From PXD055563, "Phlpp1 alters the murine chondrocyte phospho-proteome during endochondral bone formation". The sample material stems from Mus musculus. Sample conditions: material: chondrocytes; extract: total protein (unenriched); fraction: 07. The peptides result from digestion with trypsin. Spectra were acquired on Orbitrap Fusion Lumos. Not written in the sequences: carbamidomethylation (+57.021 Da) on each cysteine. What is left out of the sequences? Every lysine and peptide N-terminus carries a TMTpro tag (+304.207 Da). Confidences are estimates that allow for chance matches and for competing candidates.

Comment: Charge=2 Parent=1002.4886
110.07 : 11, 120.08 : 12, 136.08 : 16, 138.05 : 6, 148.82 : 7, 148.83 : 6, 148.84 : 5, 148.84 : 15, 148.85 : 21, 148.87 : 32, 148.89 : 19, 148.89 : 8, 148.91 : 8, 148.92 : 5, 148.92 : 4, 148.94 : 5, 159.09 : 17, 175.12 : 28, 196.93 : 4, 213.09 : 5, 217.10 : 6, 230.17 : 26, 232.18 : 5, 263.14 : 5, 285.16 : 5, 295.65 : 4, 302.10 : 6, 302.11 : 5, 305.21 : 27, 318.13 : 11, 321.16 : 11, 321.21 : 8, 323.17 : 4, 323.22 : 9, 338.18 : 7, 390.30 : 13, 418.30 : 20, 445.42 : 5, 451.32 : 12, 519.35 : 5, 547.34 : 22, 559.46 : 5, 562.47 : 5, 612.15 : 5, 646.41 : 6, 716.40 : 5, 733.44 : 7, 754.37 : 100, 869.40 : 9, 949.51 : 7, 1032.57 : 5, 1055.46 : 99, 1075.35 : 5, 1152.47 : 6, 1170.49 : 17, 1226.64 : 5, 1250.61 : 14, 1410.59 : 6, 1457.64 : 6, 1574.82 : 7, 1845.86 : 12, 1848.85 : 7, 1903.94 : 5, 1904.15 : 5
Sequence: LEVSTN[Deamidated]GEDWMVYR (almost certain)
Calculated mass: 2002.9631 Da
Precursor error: -0.2 ppm
Share of listed intensity explained: 58%
Bond coverage: 10 of 13
Organism: Mus musculus
Neutral mass: 2002.963 Da
Ions assigned:
110.07 : 11 = ?, 120.08 : 12 = ?, 136.08 : 16 = Imm-Y, 138.05 : 6 = ?, 148.82 : 7 = ?, 148.83 : 6 = ?, 148.84 : 5 = ?, 148.84 : 15 = ?, 148.85 : 21 = ?, 148.87 : 32 = ?, 148.89 : 19 = ?, 148.89 : 8 = ?, 148.91 : 8 = ?, 148.92 : 5 = ?, 148.92 : 4 = ?, 148.94 : 5 = ?, 159.09 : 17 = Imm-W, 175.12 : 28 = y1, 196.93 : 4 = ?, 213.09 : 5 = ?, 217.10 : 6 = ?, 230.17 : 26 = ?, 232.18 : 5 = ?, 263.14 : 5 = int(VY), 285.16 : 5 = ?, 295.65 : 4 = ?, 302.10 : 6 = int(N[Deamidated]GE), 302.11 : 5 = int(DW), 305.21 : 27 = cleaved tag, 318.13 : 11 = int(WM), 321.16 : 11 = y2-NH3, 321.21 : 8 = ?, 323.17 : 4 = ?, 323.22 : 9 = ?, 338.18 : 7 = y2, 390.30 : 13 = a1, 418.30 : 20 = b1, 445.42 : 5 = ?, 451.32 : 12 = ?, 519.35 : 5 = a2, 547.34 : 22 = b2, 559.46 : 5 = ?, 562.47 : 5 = ?, 612.15 : 5 = ?, 646.41 : 6 = b3, 716.40 : 5 = ?, 733.44 : 7 = b4, 754.37 : 100 = y5, 869.40 : 9 = y6, 949.51 : 7 = b6, 1032.57 : 5 = ?, 1055.46 : 99 = y8, 1075.35 : 5 = ?, 1152.47 : 6 = y9-H2O, 1170.49 : 17 = y9, 1226.64 : 5 = ?, 1250.61 : 14 = b9, 1410.59 : 6 = ?, 1457.64 : 6 = y12, 1574.82 : 7 = ?, 1845.86 : 12 = ?, 1848.85 : 7 = ?, 1903.94 : 5 = ?, 1904.15 : 5 = ?